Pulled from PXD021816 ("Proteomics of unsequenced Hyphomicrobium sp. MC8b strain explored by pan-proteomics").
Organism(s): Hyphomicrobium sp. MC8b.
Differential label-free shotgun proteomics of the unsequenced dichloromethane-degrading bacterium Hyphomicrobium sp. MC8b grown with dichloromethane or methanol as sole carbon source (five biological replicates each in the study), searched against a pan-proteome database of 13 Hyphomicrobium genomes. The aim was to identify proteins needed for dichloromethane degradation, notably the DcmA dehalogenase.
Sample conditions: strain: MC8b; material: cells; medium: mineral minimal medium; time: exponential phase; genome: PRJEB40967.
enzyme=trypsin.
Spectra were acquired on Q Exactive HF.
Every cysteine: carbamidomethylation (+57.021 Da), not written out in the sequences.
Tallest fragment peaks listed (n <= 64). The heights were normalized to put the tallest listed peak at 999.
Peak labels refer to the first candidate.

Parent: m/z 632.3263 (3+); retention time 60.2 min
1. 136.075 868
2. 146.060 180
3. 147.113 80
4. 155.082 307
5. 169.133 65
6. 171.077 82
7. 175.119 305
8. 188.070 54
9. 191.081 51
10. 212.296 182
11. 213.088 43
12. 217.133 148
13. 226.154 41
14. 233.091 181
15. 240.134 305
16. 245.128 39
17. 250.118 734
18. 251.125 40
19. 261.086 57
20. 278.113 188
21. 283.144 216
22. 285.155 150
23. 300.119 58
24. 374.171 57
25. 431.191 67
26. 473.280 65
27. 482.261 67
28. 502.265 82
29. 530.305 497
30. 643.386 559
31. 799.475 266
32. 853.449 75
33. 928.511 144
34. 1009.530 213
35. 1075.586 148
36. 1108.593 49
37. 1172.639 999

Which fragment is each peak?
immonium Y	136.075
y1	175.119
PF-CO internal	217.133
KP internal	226.154
PF internal	245.128
a2	250.118
b2-NH3	261.086
b2	278.113
IGN internal	285.155
PFE internal	374.171
PFEG internal	431.191
y4	473.280
EKPF internal	502.265
y5	530.305
y6	643.386
y8	799.475
y9	928.511
y10	1075.586
y11	1172.639

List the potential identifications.
NYSTEKPFEGVIGNIAR
Confidence: 99%
Not ruled out: nothing close